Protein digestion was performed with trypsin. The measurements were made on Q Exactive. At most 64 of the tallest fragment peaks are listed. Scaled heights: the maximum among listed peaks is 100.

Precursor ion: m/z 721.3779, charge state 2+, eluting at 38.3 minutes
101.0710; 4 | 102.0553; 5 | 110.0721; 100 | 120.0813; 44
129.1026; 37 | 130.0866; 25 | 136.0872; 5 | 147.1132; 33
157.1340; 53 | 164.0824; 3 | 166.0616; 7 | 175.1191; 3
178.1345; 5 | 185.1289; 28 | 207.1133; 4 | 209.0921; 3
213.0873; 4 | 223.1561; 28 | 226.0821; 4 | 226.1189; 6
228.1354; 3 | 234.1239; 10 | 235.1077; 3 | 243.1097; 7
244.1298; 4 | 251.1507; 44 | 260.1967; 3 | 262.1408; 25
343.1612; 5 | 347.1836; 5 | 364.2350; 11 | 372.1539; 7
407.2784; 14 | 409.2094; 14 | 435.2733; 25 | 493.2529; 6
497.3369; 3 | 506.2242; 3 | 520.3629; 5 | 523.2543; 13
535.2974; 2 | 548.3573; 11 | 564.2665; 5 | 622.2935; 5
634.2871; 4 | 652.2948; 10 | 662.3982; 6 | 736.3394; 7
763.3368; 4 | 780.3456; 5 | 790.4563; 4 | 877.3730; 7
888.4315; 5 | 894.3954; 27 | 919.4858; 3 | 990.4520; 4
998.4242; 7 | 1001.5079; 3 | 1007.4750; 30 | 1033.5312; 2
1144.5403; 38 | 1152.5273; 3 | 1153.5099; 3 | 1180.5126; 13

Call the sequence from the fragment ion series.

Precursor m/z = 721.3779, charge = 2+, neutral mass = 1440.741 Da.

Take water plus a proton (19.018) as the start and read the y series from the C-terminus:
y1 147.1132: +128.0954 = K
y2 262.1408: +115.0276 = D
y3 409.2094: +147.0686 = F
y4 523.2543: +114.0449 = N
y5 652.2948: +129.0405 = E
y6 780.3456: +128.0508 = Q
y7 894.3954: +114.0498 = N
y8 1007.4750: +113.0796 = L/I
y9 1144.5403: +137.0653 = H
Beyond the last y ion, up to the whole peptide (MH+): 297.21 = a stretch of undetermined residues

Start at 1.007 (a proton) and follow the b series from the N-terminus:
b2 185.1289: +184.1216 = a gap that may be A + L/I (this step gives no order)
b4 435.2733: +250.1444 = a gap that may be H + L/I (this step gives no order)
b5 548.3573: +113.0840 = L/I
b6 662.3982: +114.0409 = N
b7 790.4563: +128.0581 = Q
b9 1033.5312: +243.0749 = a gap that may be D + Q, or E + N (this step gives no order)
Remaining mass between the last b ion and MH+ - H2O: 390.21 = a stretch of undetermined residues

Given the precursor mass, the b ion at 185.1289 and the y ion at 1144.5403 break bonds that are 113.09 apart: L/I

These steps get as far as <gap 184.1216>LHLNQENFDK, leaving the gaps open. Read L as L or I.

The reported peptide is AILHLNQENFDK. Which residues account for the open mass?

- AI: calculated 184.121, observed 184.1216
Peptide mass: 1440.736 Da (calculated).

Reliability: confident, 99%
Assigned peaks: imm Q (101.0710) | imm E (102.0553) | imm H (110.0721) | imm F (120.0813) | y1-H2O (129.1026) | y1-NH3 (130.0866) | y1 (147.1132) | a2 (157.1340) | b2 (185.1289) | int(LH-CO) (223.1561) | int(LN) (228.1354) | int(NQ) (243.1097) | y2-H2O (244.1298) | int(LH) (251.1507) | y2 (262.1408) | int(ILH) (364.2350) | int(NQE) (372.1539) | a4 (407.2784) | y3 (409.2094) | b4 (435.2733) | int(HLNQ) (493.2529) | y4-NH3 (506.2242) | a5 (520.3629) | y4 (523.2543) | b5 (548.3573) | y9-NH3^2 (564.2665) | y5-H2O (634.2871) | y5 (652.2948) | b6 (662.3982) | y6-NH3 (763.3368) | y6 (780.3456) | b7 (790.4563) | y7-NH3 (877.3730) | y7 (894.3954) | y8-NH3 (990.4520) | y8 (1007.4750) | b9 (1033.5312) | y9 (1144.5403)